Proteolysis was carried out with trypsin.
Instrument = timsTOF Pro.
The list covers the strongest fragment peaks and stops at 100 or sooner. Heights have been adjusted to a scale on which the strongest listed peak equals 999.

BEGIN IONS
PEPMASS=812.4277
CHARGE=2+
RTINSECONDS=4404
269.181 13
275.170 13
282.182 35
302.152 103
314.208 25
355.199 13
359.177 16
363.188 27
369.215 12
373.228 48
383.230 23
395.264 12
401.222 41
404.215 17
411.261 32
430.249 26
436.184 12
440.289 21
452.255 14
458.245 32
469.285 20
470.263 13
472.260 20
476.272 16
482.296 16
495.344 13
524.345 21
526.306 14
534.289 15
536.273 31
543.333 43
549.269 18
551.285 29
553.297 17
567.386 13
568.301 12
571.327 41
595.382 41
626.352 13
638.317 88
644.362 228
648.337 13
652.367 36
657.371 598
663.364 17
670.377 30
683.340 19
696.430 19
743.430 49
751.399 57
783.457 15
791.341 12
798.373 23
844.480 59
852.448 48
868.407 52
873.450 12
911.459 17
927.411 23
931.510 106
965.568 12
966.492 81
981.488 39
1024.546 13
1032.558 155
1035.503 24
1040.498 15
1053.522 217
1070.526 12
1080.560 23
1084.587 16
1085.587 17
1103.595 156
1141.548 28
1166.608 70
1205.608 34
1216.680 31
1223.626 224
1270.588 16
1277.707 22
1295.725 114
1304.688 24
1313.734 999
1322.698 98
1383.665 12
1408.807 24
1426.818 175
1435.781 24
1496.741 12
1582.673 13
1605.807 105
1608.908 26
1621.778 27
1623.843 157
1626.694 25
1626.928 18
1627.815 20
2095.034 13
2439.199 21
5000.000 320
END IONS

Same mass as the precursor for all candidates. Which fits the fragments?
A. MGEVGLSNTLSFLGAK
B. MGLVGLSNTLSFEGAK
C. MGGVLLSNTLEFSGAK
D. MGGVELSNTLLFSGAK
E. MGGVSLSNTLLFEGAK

Answer: B
Matches among the b and y ions: 2 for A, 17 for B, 11 for C, 2 for D and 4 for E.

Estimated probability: 99%
Interpreted peaks:
1223.626  y12
1053.522  y10
1623.843  precursor
302.152  b3
1322.698  y13
638.317  y6
966.492  y9
1166.608  y11
751.399  y7
373.228  a4
852.448  y8
543.333  a6
571.327  b6
401.222  b4
1205.608  y12-18
458.245  b5
551.285  y5
430.249  a5
1435.781  y14
1035.503  y10-18
1304.688  y13-18
404.215  y4
275.170  y3
873.450  b9